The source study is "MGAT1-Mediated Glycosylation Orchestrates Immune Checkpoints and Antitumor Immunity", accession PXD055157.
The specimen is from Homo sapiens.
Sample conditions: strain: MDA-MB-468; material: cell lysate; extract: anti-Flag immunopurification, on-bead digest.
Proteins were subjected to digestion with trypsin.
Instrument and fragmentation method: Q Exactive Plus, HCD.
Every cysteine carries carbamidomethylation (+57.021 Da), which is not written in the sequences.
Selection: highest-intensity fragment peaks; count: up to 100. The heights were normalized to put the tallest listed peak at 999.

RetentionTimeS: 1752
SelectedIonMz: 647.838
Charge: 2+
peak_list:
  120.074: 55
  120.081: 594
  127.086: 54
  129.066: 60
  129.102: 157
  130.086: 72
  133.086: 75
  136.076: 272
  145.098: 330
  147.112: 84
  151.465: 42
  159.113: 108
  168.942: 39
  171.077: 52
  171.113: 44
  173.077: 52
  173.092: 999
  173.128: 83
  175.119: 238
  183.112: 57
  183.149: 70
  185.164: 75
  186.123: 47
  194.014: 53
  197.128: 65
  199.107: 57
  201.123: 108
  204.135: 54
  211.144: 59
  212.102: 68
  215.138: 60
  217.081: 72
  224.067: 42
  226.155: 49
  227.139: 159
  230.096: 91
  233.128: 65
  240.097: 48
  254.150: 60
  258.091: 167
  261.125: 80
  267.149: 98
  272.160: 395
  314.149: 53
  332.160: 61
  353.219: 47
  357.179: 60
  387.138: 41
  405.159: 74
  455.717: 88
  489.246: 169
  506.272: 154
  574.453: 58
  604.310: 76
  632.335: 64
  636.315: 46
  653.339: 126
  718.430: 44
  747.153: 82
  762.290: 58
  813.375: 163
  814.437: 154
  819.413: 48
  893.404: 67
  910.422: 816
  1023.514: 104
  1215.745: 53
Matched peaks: 175.119: y1+ +R; 506.272: y4+ +PYA; 653.339: y5+ +F; 813.375: y6+ +C; 910.422: y7+ +P; 455.717: y7++; 1023.514: y8+ +I; 173.092: b2+ +TA; 272.160: b3+ +V; 489.246: y4-NH3+; 636.315: y5-NH3+; 893.404: y7-NH3+; 254.150: b3-H2O+; 145.098: a2+; 171.113: AV internal; 183.149: IP-CO internal; 211.144: IP internal; 230.096: PC-CO internal; 233.128: PY-CO internal; 258.091: PC internal; 261.125: PY internal; 332.160: PYA internal; 405.159: PCF internal; 120.081: immonium F; 136.076: immonium Y
Possible peptides:
- TAVIPCFPYAR [confident]
Modifications: only the fixed ones
Calculated mass: 1293.6540 Da
Explained intensity: 65%
Bonds covered: 7 of 10
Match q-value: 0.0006
Cleavage: one end was not made by the enzyme